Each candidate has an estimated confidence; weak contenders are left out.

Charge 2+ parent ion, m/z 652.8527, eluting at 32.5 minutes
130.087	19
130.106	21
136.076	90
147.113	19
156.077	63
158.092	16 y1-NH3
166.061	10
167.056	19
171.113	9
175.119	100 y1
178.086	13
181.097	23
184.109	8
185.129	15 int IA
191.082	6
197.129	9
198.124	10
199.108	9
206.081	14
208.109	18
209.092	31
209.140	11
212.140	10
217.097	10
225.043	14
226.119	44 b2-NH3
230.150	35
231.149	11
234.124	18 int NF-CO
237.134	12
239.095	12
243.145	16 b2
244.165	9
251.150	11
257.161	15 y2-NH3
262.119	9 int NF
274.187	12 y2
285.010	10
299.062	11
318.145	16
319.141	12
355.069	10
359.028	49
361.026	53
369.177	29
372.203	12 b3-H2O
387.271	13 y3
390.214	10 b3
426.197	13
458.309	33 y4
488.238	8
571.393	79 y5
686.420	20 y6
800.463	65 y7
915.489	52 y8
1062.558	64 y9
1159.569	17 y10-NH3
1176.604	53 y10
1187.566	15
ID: KNFDNDIALVR, probability 99%
Modifications: none
Elemental formula: C57H93N17O18
Monoisotopic mass: 1303.6884 Da
Precursor error: +1.8 ppm
Cleavages seen: 10 of 10
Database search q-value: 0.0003
From protein: Complement C1s subcomponent (C1S, A0A9L0SXE9)
Residues: 545-555
Order taken from the database: none

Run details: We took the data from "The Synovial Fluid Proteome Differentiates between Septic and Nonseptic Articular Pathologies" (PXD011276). The sample under study is from Equus caballus. Synovial fluid treated with hyaluronidase, low-abundance proteins enriched with ProteoMiner beads, on-bead trypsin digestion with RapiGest; nano-LC C18 2 h gradient, Q Exactive HF positive DDA top12 HCD; Progenesis QI label-free quantification. Sample details: material: synovial fluid; health: healthy; collection: post mortem, abattoir; extract: ProteoMiner low-abundance protein enrichment, on-bead tryptic digest. Proteolysis: trypsin.